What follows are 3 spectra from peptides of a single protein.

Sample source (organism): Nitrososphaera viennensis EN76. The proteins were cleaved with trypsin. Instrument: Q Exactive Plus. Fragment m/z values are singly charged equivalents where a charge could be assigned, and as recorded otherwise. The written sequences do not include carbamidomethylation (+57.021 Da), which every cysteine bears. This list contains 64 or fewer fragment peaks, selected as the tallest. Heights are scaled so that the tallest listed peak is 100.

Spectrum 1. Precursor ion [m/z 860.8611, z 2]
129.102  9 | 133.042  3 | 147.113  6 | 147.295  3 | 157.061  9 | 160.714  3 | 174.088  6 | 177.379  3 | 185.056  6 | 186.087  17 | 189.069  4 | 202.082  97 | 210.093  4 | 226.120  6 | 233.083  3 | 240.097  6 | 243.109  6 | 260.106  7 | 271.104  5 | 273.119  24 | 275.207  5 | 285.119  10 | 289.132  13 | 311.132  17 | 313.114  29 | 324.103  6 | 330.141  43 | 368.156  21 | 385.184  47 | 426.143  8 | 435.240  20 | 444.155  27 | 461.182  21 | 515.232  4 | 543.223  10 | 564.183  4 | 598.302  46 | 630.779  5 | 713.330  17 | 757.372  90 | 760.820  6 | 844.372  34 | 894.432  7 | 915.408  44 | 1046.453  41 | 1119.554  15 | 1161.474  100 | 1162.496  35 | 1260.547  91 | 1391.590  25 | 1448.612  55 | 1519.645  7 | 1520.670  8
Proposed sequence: SNAGMVDMAMDYCKK (confidence 99%)
Matched peaks:
129.102  9 "y1-H2O" | 133.042  3 "immonium C(cam)" | 147.113  6 "y1" | 147.295  3 "n/a" | 157.061  9 "n/a" | 160.714  3 "n/a" | 174.088  6 "a2" | 177.379  3 "n/a" | 185.056  6 "b2-NH3" | 186.087  17 "int. NA" | 189.069  4 "int. GM" | 202.082  97 "b2" | 210.093  4 "n/a" | 226.120  6 "n/a" | 233.083  3 "n/a" | 240.097  6 "n/a" | 243.109  6 "int. NAG" | 260.106  7 "int. AGM" | 271.104  5 "n/a" | 273.119  24 "b3" | 275.207  5 "y2" | 285.119  10 "n/a" | 289.132  13 "int. CK" | 311.132  17 "n/a" | 313.114  29 "b4-NH3" | 324.103  6 "int. YC" | 330.141  43 "b4" | 368.156  21 "n/a" | 385.184  47 "n/a" | 426.143  8 "n/a" | 435.240  20 "y3" | 444.155  27 "b5-NH3" | 461.182  21 "b5" | 515.232  4 "n/a" | 543.223  10 "b6-NH3" | 564.183  4 "n/a" | 598.302  46 "y4" | 630.779  5 "y10++" | 713.330  17 "y5" | 757.372  90 "n/a" | 760.820  6 "n/a" | 844.372  34 "y6" | 894.432  7 "n/a" | 915.408  44 "y7" | 1046.453  41 "y8" | 1119.554  15 "n/a" | 1161.474  100 "y9" | 1162.496  35 "n/a" | 1260.547  91 "y10" | 1391.590  25 "y11" | 1448.612  55 "y12" | 1519.645  7 "y13" | 1520.670  8 "n/a"

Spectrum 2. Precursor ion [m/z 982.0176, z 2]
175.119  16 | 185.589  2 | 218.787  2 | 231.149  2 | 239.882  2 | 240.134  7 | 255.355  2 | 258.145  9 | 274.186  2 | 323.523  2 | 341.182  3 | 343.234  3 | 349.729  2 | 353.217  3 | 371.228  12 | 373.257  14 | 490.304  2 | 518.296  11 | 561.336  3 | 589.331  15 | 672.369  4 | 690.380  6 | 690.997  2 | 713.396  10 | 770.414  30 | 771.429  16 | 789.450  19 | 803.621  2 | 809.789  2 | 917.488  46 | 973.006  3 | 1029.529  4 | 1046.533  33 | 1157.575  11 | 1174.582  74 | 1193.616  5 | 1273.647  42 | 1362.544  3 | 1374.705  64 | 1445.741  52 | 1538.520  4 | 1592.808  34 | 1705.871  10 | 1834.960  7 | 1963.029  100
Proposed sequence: KELFATVQEFGPQDVVR (confidence 99%)
Matched peaks:
175.119  16 "y1" | 185.589  2 "n/a" | 218.787  2 "n/a" | 231.149  2 "n/a" | 239.882  2 "n/a" | 240.134  7 "b2-H2O" | 255.355  2 "n/a" | 258.145  9 "b2" | 274.186  2 "y2" | 323.523  2 "n/a" | 341.182  3 "n/a" | 343.234  3 "a3" | 349.729  2 "n/a" | 353.217  3 "b3-H2O" | 371.228  12 "b3" | 373.257  14 "y3" | 490.304  2 "a4" | 518.296  11 "b4" | 561.336  3 "a5" | 589.331  15 "b5" | 672.369  4 "b6-H2O" | 690.380  6 "b6" | 690.997  2 "n/a" | 713.396  10 "y6" | 770.414  30 "y7" | 771.429  16 "b7-H2O" | 789.450  19 "b7" | 803.621  2 "n/a" | 809.789  2 "n/a" | 917.488  46 "y8" | 973.006  3 "precursor-H2O++" | 1029.529  4 "b9-NH3" | 1046.533  33 "b9" | 1157.575  11 "y10-NH3" | 1174.582  74 "y10" | 1193.616  5 "b10" | 1273.647  42 "y11" | 1362.544  3 "n/a" | 1374.705  64 "y12" | 1445.741  52 "y13" | 1538.520  4 "n/a" | 1592.808  34 "y14" | 1705.871  10 "y15" | 1834.960  7 "y16" | 1963.029  100 "precursor"

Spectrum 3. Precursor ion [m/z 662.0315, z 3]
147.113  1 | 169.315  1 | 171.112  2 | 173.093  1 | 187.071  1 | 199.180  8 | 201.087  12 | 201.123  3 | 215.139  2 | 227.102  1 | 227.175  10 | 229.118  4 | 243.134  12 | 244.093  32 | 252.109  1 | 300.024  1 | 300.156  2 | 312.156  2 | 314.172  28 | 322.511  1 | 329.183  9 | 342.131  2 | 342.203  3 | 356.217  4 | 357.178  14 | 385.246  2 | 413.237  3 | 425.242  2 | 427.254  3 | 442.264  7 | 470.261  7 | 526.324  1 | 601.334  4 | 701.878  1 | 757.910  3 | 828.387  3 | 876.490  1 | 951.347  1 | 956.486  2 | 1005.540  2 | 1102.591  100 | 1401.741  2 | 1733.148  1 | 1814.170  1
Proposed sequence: GADLLIEAVPEDMNLKKK (confidence 99%)
Matched peaks:
147.113  1 "y1" | 169.315  1 "n/a" | 171.112  2 "int. AV" | 173.093  1 "int. EA-CO" | 187.071  1 "int. AD" | 199.180  8 "int. LL-CO" | 201.087  12 "int. EA" | 201.123  3 "int. DL-CO" | 215.139  2 "int. IE-CO" | 227.102  1 "int. PE" | 227.175  10 "int. LL" | 229.118  4 "int. DL" | 243.134  12 "int. IE" | 244.093  32 "b3" | 252.109  1 "n/a" | 300.024  1 "n/a" | 300.156  2 "int. ADL" | 312.156  2 "n/a" | 314.172  28 "int. IEA" | 322.511  1 "n/a" | 329.183  9 "a4" | 342.131  2 "int. PED" | 342.203  3 "int. DLL" | 356.217  4 "int. LIE" | 357.178  14 "b4" | 385.246  2 "n/a" | 413.237  3 "int. ADLL" | 425.242  2 "n/a" | 427.254  3 "int. LIEA" | 442.264  7 "a5" | 470.261  7 "b5" | 526.324  1 "n/a" | 601.334  4 "y10++" | 701.878  1 "n/a" | 757.910  3 "y13++" | 828.387  3 "n/a" | 876.490  1 "y7" | 951.347  1 "n/a" | 956.486  2 "n/a" | 1005.540  2 "y8" | 1102.591  100 "y9" | 1401.741  2 "y12" | 1733.148  1 "n/a" | 1814.170  1 "n/a"

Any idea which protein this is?
Hydroxyacyl-CoA dehydrogenase (NVIE_010920, A0A060HP25).

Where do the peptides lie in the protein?
GADLLIEAVPEDMNLKKK (85-102), SNAGMVDMAMDYCKK (162-176), KELFATVQEFGPQDVVR (342-358).

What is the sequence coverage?
Coverage 13% (50/382 residues).